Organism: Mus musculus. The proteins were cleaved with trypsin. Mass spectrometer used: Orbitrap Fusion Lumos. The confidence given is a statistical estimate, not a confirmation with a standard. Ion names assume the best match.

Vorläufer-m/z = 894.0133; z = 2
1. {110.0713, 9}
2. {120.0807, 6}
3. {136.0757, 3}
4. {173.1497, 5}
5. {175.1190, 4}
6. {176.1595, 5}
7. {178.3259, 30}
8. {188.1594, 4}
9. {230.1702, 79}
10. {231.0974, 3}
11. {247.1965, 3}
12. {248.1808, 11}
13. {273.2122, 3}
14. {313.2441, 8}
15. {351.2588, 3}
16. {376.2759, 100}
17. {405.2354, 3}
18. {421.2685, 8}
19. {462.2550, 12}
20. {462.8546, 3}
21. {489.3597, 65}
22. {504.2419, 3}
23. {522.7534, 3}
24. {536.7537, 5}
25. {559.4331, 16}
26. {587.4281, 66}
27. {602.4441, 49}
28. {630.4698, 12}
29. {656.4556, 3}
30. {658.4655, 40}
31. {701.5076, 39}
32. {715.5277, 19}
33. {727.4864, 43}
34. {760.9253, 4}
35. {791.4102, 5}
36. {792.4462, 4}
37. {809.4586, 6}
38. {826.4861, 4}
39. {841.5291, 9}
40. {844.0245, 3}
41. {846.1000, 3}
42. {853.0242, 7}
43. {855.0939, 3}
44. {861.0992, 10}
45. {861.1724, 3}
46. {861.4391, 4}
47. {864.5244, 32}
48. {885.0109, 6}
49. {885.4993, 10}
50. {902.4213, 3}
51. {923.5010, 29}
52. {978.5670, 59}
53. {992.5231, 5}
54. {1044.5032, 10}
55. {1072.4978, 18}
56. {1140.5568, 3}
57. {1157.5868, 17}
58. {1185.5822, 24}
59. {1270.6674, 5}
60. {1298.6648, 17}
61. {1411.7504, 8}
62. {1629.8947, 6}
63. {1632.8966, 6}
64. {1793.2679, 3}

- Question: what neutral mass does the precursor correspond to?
  From (m/z − 1.00728) × 2 we get 1786.012 Da.

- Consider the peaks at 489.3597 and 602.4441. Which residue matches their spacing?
  A gap of 113.0844 fits leucine or isoleucine (L/I), residue mass 113.0841.

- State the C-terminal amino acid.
  Lysine (K)

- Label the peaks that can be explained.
  * 376.2759 = y1
* 489.3597 = y2
* 602.4441 = y3
* 715.5277 = y4
* 864.5244 = y5
* 978.5670 = y6
* 587.4281 = b1
* 658.4655 = b2
* 809.4586 = b3
* 923.5010 = b4
* 462.2550 = b4 2+
* 1072.4978 = b5
* 536.7537 = b5 2+
* 1185.5822 = b6
* 1298.6648 = b7
* 1411.7504 = b8
* 559.4331 = a1
* 630.4698 = a2
* 1044.5032 = a5
* 1157.5868 = a6
* 1270.6674 = a7
* 885.0109 = precursor-H2O 2+
* 885.4993 = precursor-NH3 2+
* 230.1702 = tag ion

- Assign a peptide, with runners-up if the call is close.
  [TMT6plex]-K[TMT6plex]AC[Trioxidation]NC[Methylthio]LLLK[TMT6plex]
P(correct): 90%

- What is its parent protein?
  Gamma-enolase (Eno2, P17183), residues 335 to 343 (other genes whose proteins hold it: 1).

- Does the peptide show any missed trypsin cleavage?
  1; cleavage was missed after K1.

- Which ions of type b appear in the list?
  b1, b2, b3, b4, b5, b6, b7 and b8.